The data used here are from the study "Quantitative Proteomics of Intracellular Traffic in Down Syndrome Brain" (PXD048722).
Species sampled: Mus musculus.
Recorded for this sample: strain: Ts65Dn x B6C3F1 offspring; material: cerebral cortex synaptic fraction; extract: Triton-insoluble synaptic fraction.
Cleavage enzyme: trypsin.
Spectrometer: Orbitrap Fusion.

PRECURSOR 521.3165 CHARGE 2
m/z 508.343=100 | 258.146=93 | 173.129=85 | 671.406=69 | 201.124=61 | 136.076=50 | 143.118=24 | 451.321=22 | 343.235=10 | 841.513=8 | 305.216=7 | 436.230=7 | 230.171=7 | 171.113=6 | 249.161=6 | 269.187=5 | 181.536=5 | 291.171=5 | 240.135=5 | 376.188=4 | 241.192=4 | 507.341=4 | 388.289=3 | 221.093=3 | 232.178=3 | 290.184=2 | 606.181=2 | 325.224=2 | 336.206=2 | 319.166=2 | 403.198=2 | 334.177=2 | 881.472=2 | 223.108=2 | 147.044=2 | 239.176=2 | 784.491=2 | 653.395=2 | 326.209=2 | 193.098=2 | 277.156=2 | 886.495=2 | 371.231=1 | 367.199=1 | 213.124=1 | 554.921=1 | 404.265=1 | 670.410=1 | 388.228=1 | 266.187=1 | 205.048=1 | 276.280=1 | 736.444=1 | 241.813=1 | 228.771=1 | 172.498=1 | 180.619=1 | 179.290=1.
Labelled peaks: y1 at 451.321 | y2 at 508.343 | y3 at 671.406 | y4 at 784.491 | y5 at 841.513 | b2 at 201.124 | b3 at 258.146 | b4 at 371.231 | y3-H2O at 653.395 | b3-H2O at 240.135 | a2 at 173.129 | a4 at 343.235 | internal-LG-CO at 143.118 | internal-LG at 171.113 | internal-YG-CO at 193.098 | internal-YG at 221.093 | internal-LY-CO at 249.161 | internal-LY at 277.156 | internal-GLY at 334.177 | imm. Y at 136.076 | intact tag at 305.216
Candidate: SLGLYGK(tmtpro), 0.95
Formula: C42[13C]7H81N9[15N]2O13
Bonds covered: 5 of 6
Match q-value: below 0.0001
Stretches of unproven order: S1-L2